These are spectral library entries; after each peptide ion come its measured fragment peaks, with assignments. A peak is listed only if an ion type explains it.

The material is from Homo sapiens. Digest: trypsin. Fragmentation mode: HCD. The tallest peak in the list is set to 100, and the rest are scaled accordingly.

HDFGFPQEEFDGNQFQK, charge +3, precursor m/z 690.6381
<peaks>
• m/z 604.2526 I 100 "b5"
• m/z 836.3914 I 29 "y7"
• m/z 576.2579 I 29 "a5"
• m/z 721.3640 I 26 "y6"
• m/z 983.4597 I 26 "y8"
• m/z 120.0813 I 24 "imm. F"
• m/z 226.1191 I 24 "int. PQ"
• m/z 829.3640 I 17 "b7"
• m/z 355.1633 I 17 "int. PQE"
• m/z 422.2411 I 13 "y3"
• m/z 457.1828 I 13 "b4"
• m/z 1087.4490 I 13 "b9"
• m/z 253.0935 I 13 "b2"
• m/z 958.4043 I 12 "b8"
• m/z 110.0719 I 11 "imm. H"
• m/z 484.2043 I 11 "int. PQEE"
• m/z 1241.5463 I 11 "y10"
• m/z 1112.4996 I 11 "y9"
• m/z 147.1131 I 9 "y1"
• m/z 258.1450 I 7 "y2-NH3"
• m/z 701.3031 I 6 "b6"
• m/z 130.0867 I 6 "y1-NH3"
• m/z 275.1728 I 5 "y2"
• m/z 746.3008 I 5 "int. PQEEFD"
• m/z 382.1548 I 5 "b3-H2O"
• m/z 550.3005 I 5 "y4"
• m/z 400.1622 I 4 "b3"
• m/z 819.3626 I 4 "y7-NH3"
• m/z 586.2416 I 4 "b5-H2O"
• m/z 257.1612 I 4 "y2-H2O"
• m/z 966.4261 I 4 "y8-NH3"
• m/z 263.1029 I 4 "int. DF"
• m/z 129.1027 I 4 "y1-H2O"
• m/z 533.2736 I 3 "y4-NH3"
• m/z 1224.5333 I 3 "y10-H2O isotope"
• m/z 479.7058 I 3 "b8^2"
• m/z 1095.4797 I 3 "y9-NH3"
• m/z 733.8337 I 3 "y12^2"
• m/z 276.1344 I 3 "int. QF"
• m/z 198.1237 I 3 "int. PQ-CO"
• m/z 1094.4985 I 3 "y9-H2O"
• m/z 1223.5378 I 3 "y10-H2O"
• m/z 1352.5892 I 3 "y11-NH3"
• m/z 725.3256 I 3 "y12-NH3^2"
• m/z 704.3374 I 2 "y6-NH3"
• m/z 300.1307 I 2 "int. GNQ"
• m/z 801.3651 I 2 "a7"
• m/z 258.1085 I 2 "int. QE"
• m/z 235.1084 I 2 "int. DF-CO"
• m/z 965.4525 I 2 "y8-H2O"
</peaks>
ID confidence: firm

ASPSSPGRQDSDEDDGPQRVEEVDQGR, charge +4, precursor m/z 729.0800
<peaks>
• m/z 685.3447 I 100 "y12^2"
• m/z 360.1992 I 46 "y3"
• m/z 886.7268 I 40 "y24^3"
• m/z 828.7060 I 29 "y22^3"
• m/z 857.7162 I 26 "y23^3"
• m/z 742.8596 I 22 "y13^2"
• m/z 157.0974 I 20 "int. SP-CO"
• m/z 919.0797 I 19 "y25^3"
• m/z 185.0922 I 18 "int. SP"
• m/z 131.0817 I 15 "a2"
• m/z 167.0816 I 15 "int. SP-H2O"
• m/z 254.1135 I 15 "int. SPS-H2O"
• m/z 175.1193 I 15 "y1"
• m/z 864.8912 I 13 "y15^2"
• m/z 159.0767 I 13 "b2"
• m/z 101.0715 I 11 "imm. Q"
• m/z 102.0556 I 10 "imm. E"
• m/z 800.3688 I 10 "y14^2"
• m/z 965.9238 I 8 "y17^2"
• m/z 703.3443 I 7 "y6"
• m/z 226.1183 I 6 "int. PQ"
• m/z 931.4478 I 6 "y8"
• m/z 656.8380 I 5 "y11^2"
• m/z 913.4019 I 5 "y16-H2O^2"
• m/z 574.2968 I 5 "y5"
• m/z 158.0919 I 5 "y1-NH3"
• m/z 272.1244 I 5 "int. SPS"
• m/z 832.3829 I 4 "y7"
</peaks>
ID confidence: firm

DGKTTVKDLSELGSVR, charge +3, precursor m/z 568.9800
<peaks>
• m/z 418.2401 I 100 "y4"
• m/z 747.3983 I 96 "y7"
• m/z 175.1190 I 89 "y1"
• m/z 531.3258 I 84 "y5"
• m/z 660.3669 I 49 "y6"
• m/z 975.5092 I 46 "y9"
• m/z 102.0555 I 45 "imm. E"
• m/z 860.4847 I 38 "y8"
• m/z 283.1397 I 25 "b3-H2O"
• m/z 226.1187 I 19 "int. GSV-H2O"
• m/z 602.3151 I 19 "b6"
• m/z 514.2907 I 18 "y5-NH3"
• m/z 552.3029 I 16 "y10^2"
• m/z 758.4268 I 16 "y14-NH3^2"
• m/z 584.3077 I 15 "b6-H2O"
• m/z 244.1278 I 15 "int. GSV"
• m/z 423.2259 I 14 "b8^2"
• m/z 158.0924 I 13 "y1-NH3"
</peaks>
ID confidence: good